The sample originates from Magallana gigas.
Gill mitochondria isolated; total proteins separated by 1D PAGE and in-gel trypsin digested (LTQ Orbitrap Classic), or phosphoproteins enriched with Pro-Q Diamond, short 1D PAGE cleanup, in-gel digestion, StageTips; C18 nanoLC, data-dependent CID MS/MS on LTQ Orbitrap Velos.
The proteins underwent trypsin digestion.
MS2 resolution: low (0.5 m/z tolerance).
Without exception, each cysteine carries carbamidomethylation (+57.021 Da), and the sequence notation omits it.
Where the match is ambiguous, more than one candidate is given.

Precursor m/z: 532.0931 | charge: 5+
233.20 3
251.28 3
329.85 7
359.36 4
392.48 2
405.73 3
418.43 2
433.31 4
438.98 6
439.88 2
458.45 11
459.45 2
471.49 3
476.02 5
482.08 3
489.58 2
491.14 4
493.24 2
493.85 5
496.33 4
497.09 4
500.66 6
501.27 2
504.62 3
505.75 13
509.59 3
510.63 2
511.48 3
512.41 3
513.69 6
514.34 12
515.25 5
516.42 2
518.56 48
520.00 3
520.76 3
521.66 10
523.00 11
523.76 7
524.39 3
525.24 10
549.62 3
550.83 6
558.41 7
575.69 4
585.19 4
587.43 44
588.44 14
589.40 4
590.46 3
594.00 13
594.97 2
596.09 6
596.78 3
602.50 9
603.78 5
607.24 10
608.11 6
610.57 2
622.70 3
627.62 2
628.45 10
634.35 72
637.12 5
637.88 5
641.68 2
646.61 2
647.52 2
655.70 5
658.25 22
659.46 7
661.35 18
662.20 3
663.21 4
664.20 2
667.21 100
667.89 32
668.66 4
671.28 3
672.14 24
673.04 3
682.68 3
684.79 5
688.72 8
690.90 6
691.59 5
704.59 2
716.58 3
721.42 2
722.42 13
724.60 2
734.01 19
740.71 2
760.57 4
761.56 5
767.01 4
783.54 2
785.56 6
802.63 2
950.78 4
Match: AHNGLTSLHLAAQEDKVNVAEVLVK, secure
Modified residues: none; Chemical formula: C116H194N34O37; Precursor mass error: -2.0 ppm; Explained intensity: 44%; Cleavages seen: 9 of 24; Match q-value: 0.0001; Protein match: Ankyrin-2 (CGI_10019530, K1Q086); Position in protein: 693-717; Organism: Magallana gigas; Observed mass: 2655.429 Da; Stretches of unproven order: A1-L5, T6-L10, D15-N18, V22-K25
Matched peaks: 458.45 is y(4), 459.45 is y(4) iso1, 493.24 is b(5), 523.00 is b(10)++, 587.43 is y(5), 588.44 is y(5) iso1, 594.00 is b(12)++, 607.24 is y(11)++, 634.35 is b(18)+++, 658.25 is y(6) or b(13)++, 667.21 is b(19)+++, 672.14 is y(12)++, 722.42 is b(14)++ or y(20)+++, 734.01 is b(21)+++